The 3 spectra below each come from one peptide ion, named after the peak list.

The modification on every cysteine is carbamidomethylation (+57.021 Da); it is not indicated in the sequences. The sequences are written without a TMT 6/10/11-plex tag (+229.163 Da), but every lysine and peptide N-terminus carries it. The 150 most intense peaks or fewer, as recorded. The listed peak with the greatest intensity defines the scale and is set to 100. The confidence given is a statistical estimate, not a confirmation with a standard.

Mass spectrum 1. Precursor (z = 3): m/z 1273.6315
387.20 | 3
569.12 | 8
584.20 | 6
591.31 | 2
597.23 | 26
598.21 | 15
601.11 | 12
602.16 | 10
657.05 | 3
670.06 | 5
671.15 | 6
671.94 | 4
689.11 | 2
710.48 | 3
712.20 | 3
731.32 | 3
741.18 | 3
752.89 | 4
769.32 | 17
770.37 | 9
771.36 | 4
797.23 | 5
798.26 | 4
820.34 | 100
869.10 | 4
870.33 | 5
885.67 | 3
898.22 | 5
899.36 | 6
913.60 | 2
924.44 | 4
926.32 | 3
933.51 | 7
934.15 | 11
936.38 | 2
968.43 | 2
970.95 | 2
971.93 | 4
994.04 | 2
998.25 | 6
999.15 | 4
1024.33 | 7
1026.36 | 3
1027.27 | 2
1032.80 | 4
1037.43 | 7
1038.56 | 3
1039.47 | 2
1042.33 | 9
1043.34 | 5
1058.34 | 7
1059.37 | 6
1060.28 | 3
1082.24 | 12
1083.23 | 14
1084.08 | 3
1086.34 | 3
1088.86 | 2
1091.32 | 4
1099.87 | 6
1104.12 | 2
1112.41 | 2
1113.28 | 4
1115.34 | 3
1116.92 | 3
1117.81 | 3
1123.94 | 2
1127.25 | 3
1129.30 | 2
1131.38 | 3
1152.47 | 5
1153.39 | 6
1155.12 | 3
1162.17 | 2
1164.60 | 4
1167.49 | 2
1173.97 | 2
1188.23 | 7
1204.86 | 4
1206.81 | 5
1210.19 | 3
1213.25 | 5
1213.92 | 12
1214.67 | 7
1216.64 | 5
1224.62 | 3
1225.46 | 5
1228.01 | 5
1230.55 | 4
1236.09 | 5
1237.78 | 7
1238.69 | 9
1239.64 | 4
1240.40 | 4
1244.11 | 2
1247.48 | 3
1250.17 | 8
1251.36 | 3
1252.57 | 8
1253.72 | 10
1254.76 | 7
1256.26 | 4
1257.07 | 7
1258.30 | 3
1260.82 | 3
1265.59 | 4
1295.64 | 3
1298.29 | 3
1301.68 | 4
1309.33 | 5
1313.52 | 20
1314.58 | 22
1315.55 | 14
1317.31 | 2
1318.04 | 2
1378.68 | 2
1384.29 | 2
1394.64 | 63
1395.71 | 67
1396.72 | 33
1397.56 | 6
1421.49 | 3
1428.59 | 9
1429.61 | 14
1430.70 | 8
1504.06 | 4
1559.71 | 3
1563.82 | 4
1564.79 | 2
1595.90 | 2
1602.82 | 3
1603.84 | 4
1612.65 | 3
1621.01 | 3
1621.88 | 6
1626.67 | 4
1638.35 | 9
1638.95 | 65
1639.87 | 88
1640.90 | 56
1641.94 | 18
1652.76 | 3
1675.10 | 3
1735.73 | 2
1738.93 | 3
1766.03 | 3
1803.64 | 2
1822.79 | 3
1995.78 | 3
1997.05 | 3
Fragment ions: 387.20 is y3 | 569.12 is b3 | 597.23 is y5 | 710.48 is y6 | 820.34 is y16 2+ | 924.44 is b6 | 1037.43 is b7 | 1038.56 is b7 M+1 | 1082.24 is b17-H2O 2+ | 1152.47 is b8 | 1216.64 is y12 | 1253.72 is b20 2+ | 1265.59 is b9 | 1313.52 is y13 | 1394.64 is b10 | 1395.71 is b10 M+1 | 1428.59 is y14 | 1638.95 is y16
Call: LPEPEELDLEPENMESVPLDPSASSSSLPLPDR - 99%
Mass error: +1.8 ppm

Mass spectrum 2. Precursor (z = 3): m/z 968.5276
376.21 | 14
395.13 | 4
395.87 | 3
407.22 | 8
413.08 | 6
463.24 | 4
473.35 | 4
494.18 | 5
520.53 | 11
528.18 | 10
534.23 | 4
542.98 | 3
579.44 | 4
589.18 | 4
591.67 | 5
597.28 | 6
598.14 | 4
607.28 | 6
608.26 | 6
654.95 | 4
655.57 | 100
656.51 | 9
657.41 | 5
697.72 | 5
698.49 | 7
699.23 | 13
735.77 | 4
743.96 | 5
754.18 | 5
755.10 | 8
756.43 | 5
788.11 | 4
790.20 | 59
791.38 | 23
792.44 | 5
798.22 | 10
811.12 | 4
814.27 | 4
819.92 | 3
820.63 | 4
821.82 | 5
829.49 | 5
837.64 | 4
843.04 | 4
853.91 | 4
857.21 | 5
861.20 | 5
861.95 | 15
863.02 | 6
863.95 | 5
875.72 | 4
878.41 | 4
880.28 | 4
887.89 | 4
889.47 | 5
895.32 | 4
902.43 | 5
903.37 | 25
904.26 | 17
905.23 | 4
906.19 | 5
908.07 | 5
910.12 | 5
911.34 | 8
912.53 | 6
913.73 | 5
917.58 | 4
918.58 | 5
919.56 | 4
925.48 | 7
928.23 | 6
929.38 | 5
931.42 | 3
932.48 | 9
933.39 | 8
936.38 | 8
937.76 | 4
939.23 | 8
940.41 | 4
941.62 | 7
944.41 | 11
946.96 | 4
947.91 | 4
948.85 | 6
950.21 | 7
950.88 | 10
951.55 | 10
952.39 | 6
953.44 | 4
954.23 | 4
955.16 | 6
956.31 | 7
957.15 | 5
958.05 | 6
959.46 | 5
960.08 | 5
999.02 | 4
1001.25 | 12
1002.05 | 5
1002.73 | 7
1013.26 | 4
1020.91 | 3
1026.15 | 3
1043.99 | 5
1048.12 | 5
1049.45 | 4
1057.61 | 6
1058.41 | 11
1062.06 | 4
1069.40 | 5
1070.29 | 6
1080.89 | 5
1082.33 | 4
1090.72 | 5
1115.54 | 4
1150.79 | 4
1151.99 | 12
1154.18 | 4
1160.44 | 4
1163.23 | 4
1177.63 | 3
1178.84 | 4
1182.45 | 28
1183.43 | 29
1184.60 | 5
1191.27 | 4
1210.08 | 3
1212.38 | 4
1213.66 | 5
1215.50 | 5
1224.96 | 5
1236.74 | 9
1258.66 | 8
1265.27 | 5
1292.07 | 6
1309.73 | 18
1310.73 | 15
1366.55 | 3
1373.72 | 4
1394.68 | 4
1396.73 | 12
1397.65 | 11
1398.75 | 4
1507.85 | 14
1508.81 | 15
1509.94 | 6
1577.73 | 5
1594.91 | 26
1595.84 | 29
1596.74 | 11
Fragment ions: 376.21 is y1 | 463.24 is y2 | 528.18 is b3 | 655.57 is y10 2+ | 699.23 is y11 2+ | 790.20 is y5 | 791.38 is y5 M+1 | 798.22 is b13 2+ | 861.95 is y14 2+ | 903.37 is y6 | 904.26 is y6 M+1 | 951.55 is b16 2+ | 1001.25 is b17 2+ | 1069.40 is b8 | 1115.54 is y8 | 1182.45 is b9 | 1309.73 is y10 | 1310.73 is y10 M+1 | 1394.68 is b11 | 1396.73 is y11 | 1397.65 is y11 M+1 | 1507.85 is b12 | 1508.81 is b12 M+1 | 1594.91 is b13 | 1595.84 is b13 M+1
Call: GLQPGEEELPDISPPIVIPDDSK - 99%
Mass error: +1.0 ppm

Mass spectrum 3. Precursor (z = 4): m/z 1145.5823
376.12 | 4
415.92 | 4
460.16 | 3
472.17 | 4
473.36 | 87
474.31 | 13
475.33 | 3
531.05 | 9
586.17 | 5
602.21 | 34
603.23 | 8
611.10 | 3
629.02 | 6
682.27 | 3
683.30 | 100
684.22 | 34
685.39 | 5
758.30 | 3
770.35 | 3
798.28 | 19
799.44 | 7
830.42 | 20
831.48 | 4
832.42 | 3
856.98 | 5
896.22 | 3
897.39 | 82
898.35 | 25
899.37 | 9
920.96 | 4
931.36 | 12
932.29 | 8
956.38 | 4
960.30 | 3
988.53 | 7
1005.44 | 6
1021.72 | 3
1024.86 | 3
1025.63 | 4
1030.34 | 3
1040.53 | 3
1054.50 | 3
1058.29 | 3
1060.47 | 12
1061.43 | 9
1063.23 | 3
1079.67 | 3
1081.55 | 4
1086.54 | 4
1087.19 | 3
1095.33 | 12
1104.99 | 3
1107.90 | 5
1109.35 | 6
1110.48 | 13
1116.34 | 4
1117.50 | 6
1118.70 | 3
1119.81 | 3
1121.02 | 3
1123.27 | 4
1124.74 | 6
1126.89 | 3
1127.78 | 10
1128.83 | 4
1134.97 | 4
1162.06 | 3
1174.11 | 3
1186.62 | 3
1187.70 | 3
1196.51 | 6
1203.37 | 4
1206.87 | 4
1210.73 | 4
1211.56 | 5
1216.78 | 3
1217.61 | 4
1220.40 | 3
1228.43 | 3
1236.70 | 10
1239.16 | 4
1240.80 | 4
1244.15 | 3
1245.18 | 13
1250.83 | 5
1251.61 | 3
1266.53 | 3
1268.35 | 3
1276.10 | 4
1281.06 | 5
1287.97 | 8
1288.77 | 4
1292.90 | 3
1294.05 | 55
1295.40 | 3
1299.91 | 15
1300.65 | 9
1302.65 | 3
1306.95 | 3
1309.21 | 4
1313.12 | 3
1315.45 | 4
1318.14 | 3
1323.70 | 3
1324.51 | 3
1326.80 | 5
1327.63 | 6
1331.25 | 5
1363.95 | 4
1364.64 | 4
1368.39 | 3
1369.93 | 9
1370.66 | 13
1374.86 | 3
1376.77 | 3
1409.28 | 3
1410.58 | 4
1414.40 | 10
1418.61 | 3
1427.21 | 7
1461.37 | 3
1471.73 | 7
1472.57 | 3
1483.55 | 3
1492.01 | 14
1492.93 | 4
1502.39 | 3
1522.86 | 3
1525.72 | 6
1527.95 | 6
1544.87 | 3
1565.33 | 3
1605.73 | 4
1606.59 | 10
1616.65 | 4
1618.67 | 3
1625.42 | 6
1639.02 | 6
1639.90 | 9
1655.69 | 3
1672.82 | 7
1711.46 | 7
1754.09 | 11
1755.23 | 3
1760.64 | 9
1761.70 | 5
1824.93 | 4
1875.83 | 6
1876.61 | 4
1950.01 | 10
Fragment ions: 376.12 is y1 | 460.16 is b2 | 473.36 is y2 | 474.31 is y2 M+1 | 531.05 is b3 or y7 2+ | 602.21 is b4 | 603.23 is b4 M+1 | 683.30 is y4 | 684.22 is y4 M+1 | 798.28 is b6 | 799.44 is b6 M+1 | 830.42 is y5 | 831.48 is y5 M+1 | 897.39 is b7 | 898.35 is b7 M+1 | 931.36 is y6 | 932.29 is y6 M+1 | 1060.47 is y7 | 1061.43 is y7 M+1 | 1095.33 is b19 2+ | 1236.70 is b10 | 1294.05 is y31 3+ | 1323.70 is b11 | 1370.66 is y20 2+ | 1410.58 is b12 | 1525.72 is b13 | 1760.64 is b29 2+
Call: ETAAPVVPELSSDIDSSNFDDIEDDKGDVETFPIPK - 99%
Mass error: +0.1 ppm

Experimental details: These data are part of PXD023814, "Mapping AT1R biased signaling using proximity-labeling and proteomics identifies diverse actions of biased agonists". Derived from Homo sapiens. The sample: material: cells (streptavidin-enriched proximity-labeled proteins); genotype: doxycycline-inducible AT1R-APEX overexpression; extract: biotin-streptavidin enrichment; method: TMT multiplexed labeling, Orbitrap. Proteins were cut into peptides with trypsin. Fragmented by CID. Expect fragment mass errors of up to 0.5 m/z.